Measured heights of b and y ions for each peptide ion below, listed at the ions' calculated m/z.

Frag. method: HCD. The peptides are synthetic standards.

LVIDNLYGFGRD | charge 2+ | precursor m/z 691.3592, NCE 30
mass_to_charge = 134.0448 | rel_int = 6 | ann = y1
mass_to_charge = 213.1598 | rel_int = 72 | ann = b2
mass_to_charge = 290.1459 | rel_int = 3 | ann = y2
mass_to_charge = 326.2438 | rel_int = 6 | ann = b3
mass_to_charge = 347.1674 | rel_int = 19 | ann = y3
mass_to_charge = 441.2708 | rel_int = 7 | ann = b4
mass_to_charge = 494.2358 | rel_int = 13 | ann = y4
mass_to_charge = 551.2573 | rel_int = 70 | ann = y5
mass_to_charge = 555.3137 | rel_int = 10 | ann = b5
mass_to_charge = 668.3978 | rel_int = 6 | ann = b6
mass_to_charge = 714.3206 | rel_int = 100 | ann = y6
mass_to_charge = 827.4046 | rel_int = 24 | ann = y7
mass_to_charge = 831.4611 | rel_int = 3 | ann = b7
mass_to_charge = 941.4476 | rel_int = 39 | ann = y8
mass_to_charge = 1056.4745 | rel_int = 69 | ann = y9
mass_to_charge = 1169.5586 | rel_int = 88 | ann = y10
mass_to_charge = 1268.6270 | rel_int = 7 | ann = y11

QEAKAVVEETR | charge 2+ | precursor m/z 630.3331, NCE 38
mass_to_charge = 175.1190 | rel_int = 17 | ann = y1
mass_to_charge = 258.1085 | rel_int = 18 | ann = b2
mass_to_charge = 276.1666 | rel_int = 47 | ann = y2
mass_to_charge = 329.1456 | rel_int = 9 | ann = b3
mass_to_charge = 405.2092 | rel_int = 16 | ann = y3
mass_to_charge = 457.2405 | rel_int = 1 | ann = b4
mass_to_charge = 466.2640 | rel_int = 5 | ann = y8²⁺
mass_to_charge = 534.2518 | rel_int = 15 | ann = y4
mass_to_charge = 627.3461 | rel_int = 1 | ann = b6
mass_to_charge = 633.3203 | rel_int = 39 | ann = y5
mass_to_charge = 732.3887 | rel_int = 55 | ann = y6
mass_to_charge = 803.4258 | rel_int = 100 | ann = y7
mass_to_charge = 931.5208 | rel_int = 30 | ann = y8
mass_to_charge = 1002.5579 | rel_int = 40 | ann = y9
mass_to_charge = 1131.6005 | rel_int = 2 | ann = y10

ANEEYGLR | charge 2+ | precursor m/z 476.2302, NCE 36
mass_to_charge = 175.1190 | rel_int = 35 | ann = y1
mass_to_charge = 186.0873 | rel_int = 32 | ann = b2
mass_to_charge = 254.6475 | rel_int = 2 | ann = y4²⁺
mass_to_charge = 288.2030 | rel_int = 6 | ann = y2
mass_to_charge = 315.1299 | rel_int = 5 | ann = b3
mass_to_charge = 345.2245 | rel_int = 52 | ann = y3
mass_to_charge = 508.2878 | rel_int = 100 | ann = y4
mass_to_charge = 637.3304 | rel_int = 41 | ann = y5
mass_to_charge = 766.3730 | rel_int = 45 | ann = y6
mass_to_charge = 880.4159 | rel_int = 6 | ann = y7

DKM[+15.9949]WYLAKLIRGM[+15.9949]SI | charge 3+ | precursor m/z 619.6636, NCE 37
mass_to_charge = 132.1019 | rel_int = 21 | ann = y1
mass_to_charge = 219.1339 | rel_int = 19 | ann = y2
mass_to_charge = 244.1292 | rel_int = 61 | ann = b2
mass_to_charge = 391.1646 | rel_int = 15 | ann = b3
mass_to_charge = 467.2811 | rel_int = 20 | ann = y8²⁺
mass_to_charge = 502.7997 | rel_int = 13 | ann = y9²⁺
mass_to_charge = 559.3417 | rel_int = 6 | ann = y10²⁺
mass_to_charge = 577.2439 | rel_int = 18 | ann = b4
mass_to_charge = 579.2919 | rel_int = 23 | ann = y5
mass_to_charge = 583.3074 | rel_int = 4 | ann = b9²⁺
mass_to_charge = 640.8734 | rel_int = 18 | ann = y11²⁺
mass_to_charge = 692.3760 | rel_int = 80 | ann = y6
mass_to_charge = 733.9130 | rel_int = 17 | ann = y12²⁺
mass_to_charge = 740.3073 | rel_int = 31 | ann = b5
mass_to_charge = 805.4600 | rel_int = 100 | ann = y7
mass_to_charge = 807.4307 | rel_int = 14 | ann = y13²⁺
mass_to_charge = 853.3913 | rel_int = 11 | ann = b6
mass_to_charge = 924.4284 | rel_int = 11 | ann = b7
mass_to_charge = 933.5550 | rel_int = 37 | ann = y8
mass_to_charge = 1004.5921 | rel_int = 39 | ann = y9
mass_to_charge = 1117.6761 | rel_int = 15 | ann = y10
mass_to_charge = 1280.7395 | rel_int = 6 | ann = y11

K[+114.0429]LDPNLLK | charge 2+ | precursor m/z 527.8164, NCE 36
mass_to_charge = 147.1128 | rel_int = 36 | ann = y1
mass_to_charge = 260.1969 | rel_int = 21 | ann = y2
mass_to_charge = 356.2292 | rel_int = 9 | ann = b2
mass_to_charge = 373.2809 | rel_int = 9 | ann = y3
mass_to_charge = 471.2562 | rel_int = 20 | ann = b3
mass_to_charge = 487.3239 | rel_int = 4 | ann = y4
mass_to_charge = 568.3090 | rel_int = 4 | ann = b4
mass_to_charge = 584.3766 | rel_int = 100 | ann = y5
mass_to_charge = 682.3519 | rel_int = 23 | ann = b5
mass_to_charge = 699.4036 | rel_int = 51 | ann = y6
mass_to_charge = 795.4359 | rel_int = 17 | ann = b6
mass_to_charge = 812.4876 | rel_int = 24 | ann = y7

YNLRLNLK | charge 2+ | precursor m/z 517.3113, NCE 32
mass_to_charge = 147.1128 | rel_int = 100 | ann = y1
mass_to_charge = 244.1656 | rel_int = 10 | ann = y4²⁺
mass_to_charge = 260.1969 | rel_int = 19 | ann = y2
mass_to_charge = 278.1135 | rel_int = 17 | ann = b2
mass_to_charge = 387.7165 | rel_int = 19 | ann = b6²⁺
mass_to_charge = 435.7796 | rel_int = 10 | ann = y7²⁺
mass_to_charge = 547.2987 | rel_int = 9 | ann = b4
mass_to_charge = 660.3828 | rel_int = 16 | ann = b5
mass_to_charge = 756.5090 | rel_int = 19 | ann = y6
mass_to_charge = 774.4257 | rel_int = 61 | ann = b6
mass_to_charge = 870.5519 | rel_int = 29 | ann = y7
mass_to_charge = 887.5098 | rel_int = 38 | ann = b7

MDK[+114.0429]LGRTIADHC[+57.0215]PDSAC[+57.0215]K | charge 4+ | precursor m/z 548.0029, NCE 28
mass_to_charge = 147.1128 | rel_int = 12 | ann = y1
mass_to_charge = 247.0747 | rel_int = 10 | ann = b2
mass_to_charge = 307.1435 | rel_int = 8 | ann = y2
mass_to_charge = 339.1498 | rel_int = 28 | ann = y6²⁺
mass_to_charge = 408.2133 | rel_int = 3 | ann = b6²⁺
mass_to_charge = 419.1651 | rel_int = 19 | ann = y7²⁺
mass_to_charge = 451.5628 | rel_int = 6 | ann = b11³⁺
mass_to_charge = 458.7371 | rel_int = 4 | ann = b7²⁺
mass_to_charge = 465.2126 | rel_int = 16 | ann = y4
mass_to_charge = 487.6946 | rel_int = 10 | ann = y8²⁺
mass_to_charge = 489.2126 | rel_int = 6 | ann = b3
mass_to_charge = 504.9064 | rel_int = 20 | ann = b12³⁺
mass_to_charge = 529.9049 | rel_int = 19 | ann = y14³⁺
mass_to_charge = 567.5996 | rel_int = 24 | ann = y15³⁺
mass_to_charge = 580.2396 | rel_int = 8 | ann = y5
mass_to_charge = 580.7266 | rel_int = 7 | ann = y10²⁺
mass_to_charge = 602.2966 | rel_int = 7 | ann = b4
mass_to_charge = 604.6103 | rel_int = 4 | ann = b15³⁺
mass_to_charge = 608.3112 | rel_int = 9 | ann = b10²⁺
mass_to_charge = 648.3123 | rel_int = 38 | ann = y16³⁺
mass_to_charge = 676.8406 | rel_int = 21 | ann = b11²⁺
mass_to_charge = 677.2923 | rel_int = 100 | ann = y6
mass_to_charge = 686.6545 | rel_int = 90 | ann = y17³⁺
mass_to_charge = 687.7925 | rel_int = 5 | ann = y12²⁺
mass_to_charge = 756.8560 | rel_int = 9 | ann = b12²⁺
mass_to_charge = 837.3229 | rel_int = 12 | ann = y7
mass_to_charge = 850.8958 | rel_int = 4 | ann = y15²⁺
mass_to_charge = 1215.6150 | rel_int = 5 | ann = b10

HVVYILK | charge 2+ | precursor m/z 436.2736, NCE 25
mass_to_charge = 147.1128 | rel_int = 100 | ann = y1
mass_to_charge = 237.1346 | rel_int = 93 | ann = b2
mass_to_charge = 260.1969 | rel_int = 53 | ann = y2
mass_to_charge = 336.2030 | rel_int = 20 | ann = b3
mass_to_charge = 373.2809 | rel_int = 10 | ann = y3
mass_to_charge = 499.2664 | rel_int = 54 | ann = b4
mass_to_charge = 536.3442 | rel_int = 10 | ann = y4
mass_to_charge = 612.3504 | rel_int = 97 | ann = b5
mass_to_charge = 635.4127 | rel_int = 96 | ann = y5
mass_to_charge = 725.4344 | rel_int = 34 | ann = b6
mass_to_charge = 734.4811 | rel_int = 54 | ann = y6

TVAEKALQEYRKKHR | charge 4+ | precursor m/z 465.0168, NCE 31
mass_to_charge = 175.1190 | rel_int = 6 | ann = y1
mass_to_charge = 201.1234 | rel_int = 12 | ann = b2
mass_to_charge = 382.2160 | rel_int = 2 | ann = y8³⁺
mass_to_charge = 444.2697 | rel_int = 10 | ann = y6²⁺
mass_to_charge = 486.2880 | rel_int = 21 | ann = y11³⁺
mass_to_charge = 508.7910 | rel_int = 4 | ann = y7²⁺
mass_to_charge = 529.2980 | rel_int = 7 | ann = b5
mass_to_charge = 552.9813 | rel_int = 100 | ann = y13³⁺
mass_to_charge = 572.8203 | rel_int = 10 | ann = y8²⁺
mass_to_charge = 586.0041 | rel_int = 13 | ann = y14³⁺
mass_to_charge = 629.3624 | rel_int = 15 | ann = y9²⁺
mass_to_charge = 664.8809 | rel_int = 36 | ann = y10²⁺
mass_to_charge = 728.9284 | rel_int = 21 | ann = y11²⁺
mass_to_charge = 793.4497 | rel_int = 3 | ann = y12²⁺

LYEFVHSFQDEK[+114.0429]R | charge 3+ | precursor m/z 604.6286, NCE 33
mass_to_charge = 175.1190 | rel_int = 21 | ann = y1
mass_to_charge = 277.1547 | rel_int = 28 | ann = b2
mass_to_charge = 406.1973 | rel_int = 7 | ann = b3
mass_to_charge = 417.2568 | rel_int = 20 | ann = y2
mass_to_charge = 546.2994 | rel_int = 27 | ann = y3
mass_to_charge = 580.7758 | rel_int = 97 | ann = y8²⁺
mass_to_charge = 630.3100 | rel_int = 31 | ann = y9²⁺
mass_to_charge = 661.3264 | rel_int = 21 | ann = y4
mass_to_charge = 703.8442 | rel_int = 37 | ann = y10²⁺
mass_to_charge = 768.3655 | rel_int = 100 | ann = y11²⁺
mass_to_charge = 789.3849 | rel_int = 28 | ann = y5
mass_to_charge = 849.8972 | rel_int = 77 | ann = y12²⁺
mass_to_charge = 936.4534 | rel_int = 45 | ann = y6
mass_to_charge = 1023.4854 | rel_int = 94 | ann = y7
mass_to_charge = 1160.5443 | rel_int = 54 | ann = y8